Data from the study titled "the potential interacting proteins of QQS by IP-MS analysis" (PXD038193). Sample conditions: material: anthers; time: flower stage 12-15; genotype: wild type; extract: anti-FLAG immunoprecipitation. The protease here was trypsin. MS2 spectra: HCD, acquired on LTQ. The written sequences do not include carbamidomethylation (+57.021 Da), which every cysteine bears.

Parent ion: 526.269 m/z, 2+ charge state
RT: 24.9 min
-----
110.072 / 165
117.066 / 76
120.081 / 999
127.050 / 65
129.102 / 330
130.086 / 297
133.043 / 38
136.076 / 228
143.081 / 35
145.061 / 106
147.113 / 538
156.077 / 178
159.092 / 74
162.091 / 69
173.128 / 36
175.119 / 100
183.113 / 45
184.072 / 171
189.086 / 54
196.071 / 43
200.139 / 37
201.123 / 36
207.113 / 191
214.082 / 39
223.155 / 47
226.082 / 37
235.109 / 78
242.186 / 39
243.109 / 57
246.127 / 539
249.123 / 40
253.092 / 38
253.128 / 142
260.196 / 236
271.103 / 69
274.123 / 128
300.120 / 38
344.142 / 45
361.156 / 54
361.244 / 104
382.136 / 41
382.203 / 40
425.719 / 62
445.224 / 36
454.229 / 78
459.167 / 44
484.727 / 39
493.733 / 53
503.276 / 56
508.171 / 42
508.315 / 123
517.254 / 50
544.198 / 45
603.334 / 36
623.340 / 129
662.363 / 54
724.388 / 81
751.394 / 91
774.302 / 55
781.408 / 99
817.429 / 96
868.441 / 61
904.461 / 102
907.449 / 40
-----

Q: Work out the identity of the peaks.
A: y1 147.113, y2 260.196, y5 603.334, y7 817.429, y8 904.461, b2 235.109, y1-H2O 129.102, y1-NH3 130.086, y2-H2O 242.186, a2 207.113, VDE internal 344.142, immonium F 120.081

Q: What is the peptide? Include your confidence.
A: FSDVDEVIK
Estimated confidence: 0.99
Lower-ranked matches: none close

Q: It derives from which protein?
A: Aldehyde dehydrogenase family 2 member B4, mitochondrial (ALDH2B4, Q9SU63), residues 447 to 455 (shared; other genes: 3).

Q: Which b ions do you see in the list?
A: b2.

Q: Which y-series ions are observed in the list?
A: y1, y2, y5, y7 and y8.